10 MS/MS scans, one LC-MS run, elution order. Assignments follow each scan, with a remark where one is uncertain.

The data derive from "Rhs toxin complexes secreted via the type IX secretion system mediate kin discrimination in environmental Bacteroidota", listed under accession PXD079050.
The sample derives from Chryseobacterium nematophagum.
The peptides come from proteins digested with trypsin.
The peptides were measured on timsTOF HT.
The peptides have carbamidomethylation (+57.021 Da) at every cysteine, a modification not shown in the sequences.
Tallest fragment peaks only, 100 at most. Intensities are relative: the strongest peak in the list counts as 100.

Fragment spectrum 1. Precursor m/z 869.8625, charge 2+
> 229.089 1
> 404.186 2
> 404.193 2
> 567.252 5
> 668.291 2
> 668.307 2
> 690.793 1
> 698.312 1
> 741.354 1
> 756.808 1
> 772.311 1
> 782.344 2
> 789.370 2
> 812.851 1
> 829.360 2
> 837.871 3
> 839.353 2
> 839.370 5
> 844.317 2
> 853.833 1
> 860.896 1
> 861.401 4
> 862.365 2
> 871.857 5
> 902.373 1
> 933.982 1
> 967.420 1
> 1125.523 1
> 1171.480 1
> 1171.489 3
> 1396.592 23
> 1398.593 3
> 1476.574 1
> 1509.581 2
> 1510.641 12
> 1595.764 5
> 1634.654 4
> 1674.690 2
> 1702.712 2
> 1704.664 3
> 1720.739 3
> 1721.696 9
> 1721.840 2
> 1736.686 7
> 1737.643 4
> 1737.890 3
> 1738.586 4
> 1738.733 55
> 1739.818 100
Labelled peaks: b2 (229.089), y4 (404.186), y5 (567.252), y6 (668.307), b7 (772.311), y7 (782.344), y15(2+) (812.851), parent-CH4SO(2+) (837.871), y8 (839.370), y9 (967.420), y11 (1171.480), y13 (1396.592), y14 (1510.641)
Sequence: NNNPQGM[Oxidation]QGNTYN[Deamidated]GGR
Match confidence: 90%
Close rivals: none in contention
Molecular formula: C67H103N25O28S | Mass error: -1.2 ppm | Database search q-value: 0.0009

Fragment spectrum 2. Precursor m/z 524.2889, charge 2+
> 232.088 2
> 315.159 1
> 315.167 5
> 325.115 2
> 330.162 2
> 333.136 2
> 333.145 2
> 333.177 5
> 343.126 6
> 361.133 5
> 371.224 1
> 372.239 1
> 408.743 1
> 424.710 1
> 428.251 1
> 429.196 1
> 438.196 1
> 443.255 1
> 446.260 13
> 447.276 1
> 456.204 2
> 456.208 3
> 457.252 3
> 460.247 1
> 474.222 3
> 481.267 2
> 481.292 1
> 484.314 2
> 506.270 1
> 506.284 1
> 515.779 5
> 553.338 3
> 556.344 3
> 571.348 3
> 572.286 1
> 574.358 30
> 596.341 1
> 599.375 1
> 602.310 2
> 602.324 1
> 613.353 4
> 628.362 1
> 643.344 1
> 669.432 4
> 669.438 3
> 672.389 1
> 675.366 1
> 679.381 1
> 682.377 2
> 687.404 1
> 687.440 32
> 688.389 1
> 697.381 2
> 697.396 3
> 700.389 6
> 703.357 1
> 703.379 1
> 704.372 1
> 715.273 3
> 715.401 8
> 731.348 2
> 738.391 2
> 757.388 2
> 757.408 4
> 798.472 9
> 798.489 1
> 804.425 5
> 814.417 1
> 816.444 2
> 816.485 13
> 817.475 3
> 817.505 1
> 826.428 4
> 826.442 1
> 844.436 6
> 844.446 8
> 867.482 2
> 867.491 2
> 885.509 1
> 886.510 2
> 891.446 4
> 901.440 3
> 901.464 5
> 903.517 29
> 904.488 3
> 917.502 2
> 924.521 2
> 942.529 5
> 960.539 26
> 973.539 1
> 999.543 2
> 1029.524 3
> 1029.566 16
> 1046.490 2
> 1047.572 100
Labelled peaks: y3-H2O (315.167), y3 (333.177), b4-H2O (343.126), b4 (361.133), y7(2+) (408.743), y4-H2O (428.251), y8-H2O(2+) (443.255), y4 (446.260), b5-H2O (456.208), b5 (474.222), internal-ELKL (484.314), parent-NH3(2+) (515.779), y5-H2O (556.344), y5 (574.358), b6 (602.310), y6-H2O (669.432), a7 (687.404), y6 (687.440), b7-H2O (697.381), b7 (715.401), y7-H2O (798.472), a8 (816.444), y7 (816.485), b8-H2O (826.428), b8 (844.446), y8-H2O (885.509), b9 (901.464), y8 (903.517), y9-H2O (942.529), y9 (960.539), parent (1047.572)
Sequence: SGSELKLEGK
Match confidence: 99%
Close rivals: none in contention
Molecular formula: C44H78N12O17 | Mass error: +2.3 ppm | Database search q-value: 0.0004

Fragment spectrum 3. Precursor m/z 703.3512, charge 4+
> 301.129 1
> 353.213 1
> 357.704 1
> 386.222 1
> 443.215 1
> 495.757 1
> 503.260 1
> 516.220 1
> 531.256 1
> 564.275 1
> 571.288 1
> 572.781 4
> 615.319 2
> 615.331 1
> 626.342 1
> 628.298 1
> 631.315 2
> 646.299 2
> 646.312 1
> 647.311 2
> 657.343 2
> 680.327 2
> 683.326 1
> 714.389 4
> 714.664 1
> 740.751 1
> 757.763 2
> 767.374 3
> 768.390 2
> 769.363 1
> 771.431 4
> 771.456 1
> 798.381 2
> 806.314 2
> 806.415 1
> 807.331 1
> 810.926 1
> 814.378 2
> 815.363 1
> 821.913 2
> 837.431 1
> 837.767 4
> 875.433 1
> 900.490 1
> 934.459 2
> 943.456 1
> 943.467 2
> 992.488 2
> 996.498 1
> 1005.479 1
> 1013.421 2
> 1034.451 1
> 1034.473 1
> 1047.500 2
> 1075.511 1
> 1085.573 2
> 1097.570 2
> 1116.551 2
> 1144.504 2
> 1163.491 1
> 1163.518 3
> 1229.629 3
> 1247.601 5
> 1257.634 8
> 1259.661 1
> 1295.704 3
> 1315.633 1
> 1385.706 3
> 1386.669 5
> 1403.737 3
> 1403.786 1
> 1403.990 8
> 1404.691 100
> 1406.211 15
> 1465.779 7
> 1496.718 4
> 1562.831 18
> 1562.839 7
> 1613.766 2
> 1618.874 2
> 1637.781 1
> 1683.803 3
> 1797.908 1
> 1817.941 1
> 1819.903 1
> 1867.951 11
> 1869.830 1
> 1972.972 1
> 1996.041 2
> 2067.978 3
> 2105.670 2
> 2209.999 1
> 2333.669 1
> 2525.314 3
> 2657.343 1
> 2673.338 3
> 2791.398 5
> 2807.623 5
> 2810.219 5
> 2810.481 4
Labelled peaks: b2 (301.129), y6(2+) (386.222), b11(2+) (628.298), y11(2+) (657.343), y6 (771.431), b14-NH3(2+) (798.381), b7 (815.363), y14(2+) (821.913), y22(3+) (837.431), y22(3+) isotope (837.767), y7 (900.490), y16(2+) (934.459), b8 (943.467), y8-H2O (996.498), b15 (1683.803), y16 (1867.951), y17 (1996.041), y23 (2673.338)
Sequence: HYAEDAKKPQSEIDAINQ[Deamidated]PKEEIR
Match confidence: 70%
Close rivals: none in contention

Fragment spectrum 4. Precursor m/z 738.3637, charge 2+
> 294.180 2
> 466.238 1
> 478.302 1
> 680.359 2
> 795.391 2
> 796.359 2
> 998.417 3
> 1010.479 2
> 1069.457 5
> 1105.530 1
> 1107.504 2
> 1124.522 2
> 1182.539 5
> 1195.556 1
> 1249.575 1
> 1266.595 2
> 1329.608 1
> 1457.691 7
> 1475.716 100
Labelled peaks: -
Sequence: not identified

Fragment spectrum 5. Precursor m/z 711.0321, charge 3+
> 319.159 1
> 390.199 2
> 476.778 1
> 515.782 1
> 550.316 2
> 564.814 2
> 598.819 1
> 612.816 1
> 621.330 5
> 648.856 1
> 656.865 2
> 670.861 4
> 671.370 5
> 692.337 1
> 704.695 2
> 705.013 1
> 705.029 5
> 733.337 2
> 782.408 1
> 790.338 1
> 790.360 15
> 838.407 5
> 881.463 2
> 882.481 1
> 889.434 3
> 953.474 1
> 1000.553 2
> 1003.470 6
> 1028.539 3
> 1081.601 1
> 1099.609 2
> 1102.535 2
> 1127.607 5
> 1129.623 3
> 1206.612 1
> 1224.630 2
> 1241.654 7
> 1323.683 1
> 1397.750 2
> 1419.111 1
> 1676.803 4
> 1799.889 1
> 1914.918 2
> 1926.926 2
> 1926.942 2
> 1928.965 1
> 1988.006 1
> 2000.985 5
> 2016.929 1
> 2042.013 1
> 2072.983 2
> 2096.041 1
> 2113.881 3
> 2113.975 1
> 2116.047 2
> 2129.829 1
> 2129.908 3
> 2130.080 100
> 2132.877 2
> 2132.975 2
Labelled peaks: y3 (319.159), y4 (390.199), b11-NH3(2+) (612.816), b11(2+) (621.330), b12(2+) (670.861), parent-H2O(3+) (704.695), parent-NH3(3+) (705.013), parent-H2O(3+) isotope (705.029), y7 (733.337), b7 (782.408), y8 (790.360), b8 (881.463), y9 (889.434), a9 (1000.553), y10 (1003.470), b9 (1028.539), a10 (1099.609), y11 (1102.535), b10 (1127.607), b11-NH3 (1224.630), b11 (1241.654), b12-NH3 (1323.683), b13 (1397.750), y17-H2O (1799.889), b18 (1926.942), parent (2130.080)
Sequence: KPSPDKEVFVNVGDEVAN[Deamidated]GK selected as M+1
Match confidence: 90%
Close rivals: none in contention
Molecular formula: C93H148N24O33

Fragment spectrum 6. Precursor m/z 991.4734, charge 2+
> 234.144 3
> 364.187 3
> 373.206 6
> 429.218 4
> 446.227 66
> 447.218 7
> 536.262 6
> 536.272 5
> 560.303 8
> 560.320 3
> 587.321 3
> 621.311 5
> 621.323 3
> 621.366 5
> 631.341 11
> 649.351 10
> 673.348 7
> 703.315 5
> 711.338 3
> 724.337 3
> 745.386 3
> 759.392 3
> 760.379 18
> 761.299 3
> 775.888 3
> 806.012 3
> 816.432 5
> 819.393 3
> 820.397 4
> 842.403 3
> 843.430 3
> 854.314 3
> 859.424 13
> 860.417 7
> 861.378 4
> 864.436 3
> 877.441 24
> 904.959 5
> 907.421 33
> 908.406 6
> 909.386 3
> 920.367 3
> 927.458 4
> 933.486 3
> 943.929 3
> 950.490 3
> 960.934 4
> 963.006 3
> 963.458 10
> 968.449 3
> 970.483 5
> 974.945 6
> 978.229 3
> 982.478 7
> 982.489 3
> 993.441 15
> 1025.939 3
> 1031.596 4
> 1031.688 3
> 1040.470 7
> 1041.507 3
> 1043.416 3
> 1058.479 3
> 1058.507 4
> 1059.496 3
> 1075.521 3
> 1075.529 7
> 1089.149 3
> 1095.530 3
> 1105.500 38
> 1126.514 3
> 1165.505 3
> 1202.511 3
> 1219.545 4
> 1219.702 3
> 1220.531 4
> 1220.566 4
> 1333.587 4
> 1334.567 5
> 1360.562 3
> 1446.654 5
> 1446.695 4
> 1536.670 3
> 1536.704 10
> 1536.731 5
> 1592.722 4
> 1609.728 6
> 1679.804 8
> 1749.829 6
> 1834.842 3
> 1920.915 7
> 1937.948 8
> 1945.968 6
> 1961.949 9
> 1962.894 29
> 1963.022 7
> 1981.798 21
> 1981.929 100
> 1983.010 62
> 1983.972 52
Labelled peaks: -
Sequence: unassigned

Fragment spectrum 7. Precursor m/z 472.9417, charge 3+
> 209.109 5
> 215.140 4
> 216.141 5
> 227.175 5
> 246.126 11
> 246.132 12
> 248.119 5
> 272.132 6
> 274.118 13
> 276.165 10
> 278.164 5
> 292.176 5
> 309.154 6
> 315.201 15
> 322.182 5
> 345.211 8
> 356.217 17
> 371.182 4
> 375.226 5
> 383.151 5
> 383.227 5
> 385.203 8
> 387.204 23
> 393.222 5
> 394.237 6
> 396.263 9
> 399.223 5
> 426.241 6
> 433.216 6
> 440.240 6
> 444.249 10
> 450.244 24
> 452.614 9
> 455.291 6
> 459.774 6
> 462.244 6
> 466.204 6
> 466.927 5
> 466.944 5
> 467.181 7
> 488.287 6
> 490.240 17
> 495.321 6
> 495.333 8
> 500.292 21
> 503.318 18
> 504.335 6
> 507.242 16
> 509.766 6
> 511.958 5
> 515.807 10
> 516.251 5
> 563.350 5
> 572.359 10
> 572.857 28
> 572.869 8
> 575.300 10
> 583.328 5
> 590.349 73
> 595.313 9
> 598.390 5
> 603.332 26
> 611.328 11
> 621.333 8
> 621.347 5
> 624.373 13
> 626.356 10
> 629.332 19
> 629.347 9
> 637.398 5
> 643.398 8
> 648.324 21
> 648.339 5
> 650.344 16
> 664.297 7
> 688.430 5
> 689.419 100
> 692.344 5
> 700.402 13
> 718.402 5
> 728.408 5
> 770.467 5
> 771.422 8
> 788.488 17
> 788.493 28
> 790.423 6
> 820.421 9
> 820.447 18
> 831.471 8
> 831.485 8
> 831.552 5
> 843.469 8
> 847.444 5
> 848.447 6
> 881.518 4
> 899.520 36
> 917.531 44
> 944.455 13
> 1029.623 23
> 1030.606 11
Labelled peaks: a2 (246.126), b2 (274.118), internal-VSK (315.201), y6(2+) (345.211), internal-LLE (356.217), y3 (375.226), b3 (387.204), parent-H2O(3+) (466.944), b4 (500.292), y4 (503.318), y9(2+) (515.807), y10-H2O(2+) (563.350), y10(2+) (572.359), y5 (590.349), b5-H2O (611.328), b5 (629.332), y6 (689.419), a6 (700.402), b6 (728.408), y7-H2O (770.467), y7 (788.488), y8-H2O (899.520), y8 (917.531), y9 (1030.606)
Sequence: CILLEVVSKVQ[Deamidated]K
Match confidence: 98%
Close rivals: none in contention
Molecular formula: C63H113N15O19S | Mass error: -1.8 ppm | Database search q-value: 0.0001

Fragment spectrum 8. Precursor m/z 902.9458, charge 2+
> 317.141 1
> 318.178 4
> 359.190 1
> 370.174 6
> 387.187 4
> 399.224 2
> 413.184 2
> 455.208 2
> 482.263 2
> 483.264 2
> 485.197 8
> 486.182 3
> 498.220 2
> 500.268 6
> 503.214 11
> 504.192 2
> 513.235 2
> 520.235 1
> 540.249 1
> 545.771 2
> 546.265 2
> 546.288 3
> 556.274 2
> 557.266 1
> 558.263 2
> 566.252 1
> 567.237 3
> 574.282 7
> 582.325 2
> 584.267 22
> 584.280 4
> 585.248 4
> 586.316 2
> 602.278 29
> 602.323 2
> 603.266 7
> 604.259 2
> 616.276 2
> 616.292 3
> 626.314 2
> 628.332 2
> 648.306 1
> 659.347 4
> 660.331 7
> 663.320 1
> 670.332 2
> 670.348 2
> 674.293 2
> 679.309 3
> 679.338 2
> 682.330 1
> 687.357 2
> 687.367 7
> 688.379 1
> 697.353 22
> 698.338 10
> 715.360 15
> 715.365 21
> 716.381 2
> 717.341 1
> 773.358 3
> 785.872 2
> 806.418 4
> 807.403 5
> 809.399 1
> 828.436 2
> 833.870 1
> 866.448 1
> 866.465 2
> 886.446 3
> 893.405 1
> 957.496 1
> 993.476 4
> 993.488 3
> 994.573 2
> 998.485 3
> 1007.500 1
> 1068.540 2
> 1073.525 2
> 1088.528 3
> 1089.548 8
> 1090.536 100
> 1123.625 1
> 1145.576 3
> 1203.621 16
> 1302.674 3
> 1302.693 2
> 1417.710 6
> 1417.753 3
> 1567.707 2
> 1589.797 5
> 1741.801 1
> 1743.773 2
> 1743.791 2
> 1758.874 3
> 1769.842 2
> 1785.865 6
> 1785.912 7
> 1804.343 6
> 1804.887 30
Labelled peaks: b3 (317.141), y4 (318.178), b4-H2O (370.174), internal-TADV (387.187), internal-ADVI (399.224), b5-H2O (485.197), b5-NH3 (486.182), b5 (503.214), y10(2+) (545.771), y6 (546.288), a6 (574.282), b6-H2O (584.267), b6-NH3 (585.248), b6 (602.278), y11(2+) (602.323), y7 (660.331), internal-PWFNQ[Deamidated] (674.293), a7 (687.367), b7-H2O (697.353), b7-NH3 (698.338), b7 (715.360), internal-PWFNQ[Deamidated]V (773.358), y8 (807.403), y9 (993.476), b9 (998.485), y10-NH3 (1073.525), y10 (1090.536), b10 (1145.576), y11 (1203.621), y12 (1302.693), y13 (1417.710), y15 (1589.797), parent (1804.887)
Sequence: SQTADVIPWFNQ[Deamidated]VGGGK
Match confidence: 90%
Close rivals: none in contention
Molecular formula: C81H121N21O26 | Mass error: -1.2 ppm | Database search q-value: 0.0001

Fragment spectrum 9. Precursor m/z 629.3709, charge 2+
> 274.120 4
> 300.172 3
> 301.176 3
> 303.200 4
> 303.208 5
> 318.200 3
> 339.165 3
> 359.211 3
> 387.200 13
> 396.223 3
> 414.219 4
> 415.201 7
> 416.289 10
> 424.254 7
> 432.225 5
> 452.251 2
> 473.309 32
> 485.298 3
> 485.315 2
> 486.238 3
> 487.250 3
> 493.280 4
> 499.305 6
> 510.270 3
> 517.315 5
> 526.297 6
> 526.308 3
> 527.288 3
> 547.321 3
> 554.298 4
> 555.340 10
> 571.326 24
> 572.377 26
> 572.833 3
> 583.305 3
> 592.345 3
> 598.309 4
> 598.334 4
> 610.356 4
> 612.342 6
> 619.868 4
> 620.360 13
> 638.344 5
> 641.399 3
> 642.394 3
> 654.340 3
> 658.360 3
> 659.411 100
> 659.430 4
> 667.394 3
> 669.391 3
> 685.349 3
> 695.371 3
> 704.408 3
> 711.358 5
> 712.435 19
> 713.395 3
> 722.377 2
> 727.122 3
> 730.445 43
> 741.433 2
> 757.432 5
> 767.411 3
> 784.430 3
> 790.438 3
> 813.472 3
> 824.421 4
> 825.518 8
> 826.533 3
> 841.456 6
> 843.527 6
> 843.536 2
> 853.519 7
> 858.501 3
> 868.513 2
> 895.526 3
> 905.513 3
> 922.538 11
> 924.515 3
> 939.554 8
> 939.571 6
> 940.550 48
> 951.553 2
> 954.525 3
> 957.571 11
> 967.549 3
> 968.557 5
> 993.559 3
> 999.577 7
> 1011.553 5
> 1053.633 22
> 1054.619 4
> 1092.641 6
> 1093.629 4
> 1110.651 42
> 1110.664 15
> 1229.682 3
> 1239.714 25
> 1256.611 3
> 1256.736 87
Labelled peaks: b3-H2O (300.172), y3 (303.200), a4 (387.200), b4 (415.201), y4 (416.289), y5 (473.309), b5-H2O (510.270), y12-NH3(2+) (547.321), y6 (572.377), parent-H2O(2+) (620.360), y7-H2O (641.399), y7 (659.411), y8-H2O (712.435), y8 (730.445), b8-H2O (767.411), b9-H2O (824.421), y9-H2O (825.518), y9 (843.527), y10-H2O (922.538), y10 (940.550), y11 (1053.633), y12-H2O (1092.641), y12-NH3 (1093.629), y12 (1110.651)
Sequence: FGLN[Ammonia-loss]LASVGLGVK
Match confidence: 75%
Close rivals: none in contention

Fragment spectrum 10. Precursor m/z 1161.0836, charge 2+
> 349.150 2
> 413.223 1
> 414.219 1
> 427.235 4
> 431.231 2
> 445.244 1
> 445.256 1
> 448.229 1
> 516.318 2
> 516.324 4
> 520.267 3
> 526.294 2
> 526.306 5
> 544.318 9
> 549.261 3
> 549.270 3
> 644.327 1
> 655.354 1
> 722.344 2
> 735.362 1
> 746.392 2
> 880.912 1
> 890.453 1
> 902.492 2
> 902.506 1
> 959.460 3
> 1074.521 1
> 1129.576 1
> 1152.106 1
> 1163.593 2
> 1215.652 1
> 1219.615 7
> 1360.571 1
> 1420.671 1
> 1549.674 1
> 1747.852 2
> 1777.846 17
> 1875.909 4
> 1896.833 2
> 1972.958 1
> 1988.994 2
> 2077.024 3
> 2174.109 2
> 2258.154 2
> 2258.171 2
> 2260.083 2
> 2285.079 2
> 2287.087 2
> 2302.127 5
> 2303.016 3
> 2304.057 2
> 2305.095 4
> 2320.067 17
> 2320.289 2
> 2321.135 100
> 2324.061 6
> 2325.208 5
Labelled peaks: -
Sequence: unidentified